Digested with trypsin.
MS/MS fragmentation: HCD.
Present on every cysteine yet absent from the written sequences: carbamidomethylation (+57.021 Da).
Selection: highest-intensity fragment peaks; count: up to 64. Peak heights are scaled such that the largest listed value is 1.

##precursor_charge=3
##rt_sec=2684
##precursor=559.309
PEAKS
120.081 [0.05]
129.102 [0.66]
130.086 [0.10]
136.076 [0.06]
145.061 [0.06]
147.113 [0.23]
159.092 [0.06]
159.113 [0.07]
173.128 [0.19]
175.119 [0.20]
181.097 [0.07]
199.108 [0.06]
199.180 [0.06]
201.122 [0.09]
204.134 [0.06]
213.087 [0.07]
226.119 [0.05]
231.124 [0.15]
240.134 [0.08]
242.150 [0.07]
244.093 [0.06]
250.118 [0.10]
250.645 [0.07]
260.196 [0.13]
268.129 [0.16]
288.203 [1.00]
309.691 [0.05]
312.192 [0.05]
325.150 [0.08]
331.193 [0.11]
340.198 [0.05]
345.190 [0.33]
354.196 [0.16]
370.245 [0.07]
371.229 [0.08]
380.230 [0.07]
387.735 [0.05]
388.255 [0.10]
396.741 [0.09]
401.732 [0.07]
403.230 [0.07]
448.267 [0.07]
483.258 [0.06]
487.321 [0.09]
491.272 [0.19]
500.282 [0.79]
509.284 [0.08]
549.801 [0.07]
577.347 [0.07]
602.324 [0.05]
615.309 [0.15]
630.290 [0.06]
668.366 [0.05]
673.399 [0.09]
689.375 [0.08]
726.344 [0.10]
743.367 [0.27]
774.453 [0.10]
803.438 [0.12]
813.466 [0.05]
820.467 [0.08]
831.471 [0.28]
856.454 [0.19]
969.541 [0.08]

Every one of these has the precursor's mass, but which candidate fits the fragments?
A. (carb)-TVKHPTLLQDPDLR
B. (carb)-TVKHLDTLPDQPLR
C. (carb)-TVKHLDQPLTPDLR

(carb)-TVKHPTLLQDPDLR (A). b and y ions matched in the spectrum: 13 for A, 4 for B and 7 for C.

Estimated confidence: 99%
Ions assigned: 145.061 = b1; 175.119 = y1; 181.097 = internal PT-H2O; 199.108 = internal PT; 213.087 = internal DP; 226.119 = b2-H2O; 242.150 = internal LQ; 244.093 = internal QD; 250.645 = y4²⁺; 288.203 = y2; 312.192 = internal PTL; 345.190 = b6-H2O²⁺; 354.196 = b6²⁺; 401.732 = b7-H2O²⁺; 403.230 = y3; 483.258 = y4-NH3; 491.272 = b4-H2O; 500.282 = y4; 509.284 = b4; 615.309 = y5; 668.366 = internal PTLLQD; 689.375 = b6-H2O; 726.344 = y6-NH3; 743.367 = y6; 803.438 = b7-NH3; 820.467 = b7; 856.454 = y7; 969.541 = y8